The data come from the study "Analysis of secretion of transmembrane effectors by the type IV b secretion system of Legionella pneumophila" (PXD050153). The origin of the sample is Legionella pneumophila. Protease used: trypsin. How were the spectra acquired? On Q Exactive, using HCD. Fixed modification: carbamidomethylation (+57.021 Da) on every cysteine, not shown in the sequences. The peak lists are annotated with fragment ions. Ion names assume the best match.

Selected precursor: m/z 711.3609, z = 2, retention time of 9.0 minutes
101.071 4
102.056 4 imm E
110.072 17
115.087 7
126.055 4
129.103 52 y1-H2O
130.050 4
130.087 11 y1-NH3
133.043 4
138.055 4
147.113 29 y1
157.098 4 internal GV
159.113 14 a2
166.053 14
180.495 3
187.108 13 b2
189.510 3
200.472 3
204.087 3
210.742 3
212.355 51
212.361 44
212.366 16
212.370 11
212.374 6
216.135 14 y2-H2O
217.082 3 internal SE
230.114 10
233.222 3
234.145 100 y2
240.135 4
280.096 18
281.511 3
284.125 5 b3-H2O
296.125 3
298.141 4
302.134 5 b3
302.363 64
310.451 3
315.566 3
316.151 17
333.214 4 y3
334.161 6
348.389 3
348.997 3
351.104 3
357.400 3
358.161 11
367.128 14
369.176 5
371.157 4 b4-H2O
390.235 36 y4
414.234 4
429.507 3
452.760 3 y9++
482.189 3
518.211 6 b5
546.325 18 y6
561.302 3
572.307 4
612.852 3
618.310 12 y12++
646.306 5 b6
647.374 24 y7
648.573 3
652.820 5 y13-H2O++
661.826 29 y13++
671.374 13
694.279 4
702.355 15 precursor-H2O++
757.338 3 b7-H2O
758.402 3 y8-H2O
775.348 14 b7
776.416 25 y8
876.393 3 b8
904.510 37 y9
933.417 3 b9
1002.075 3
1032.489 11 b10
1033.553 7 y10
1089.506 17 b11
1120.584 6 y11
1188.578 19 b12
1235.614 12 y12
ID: VSDSEKETGVGVSK - confident
PTMs: none
Explained intensity: 58%
Bonds covered: 13 of 13
Order not fixed by the main ion series: none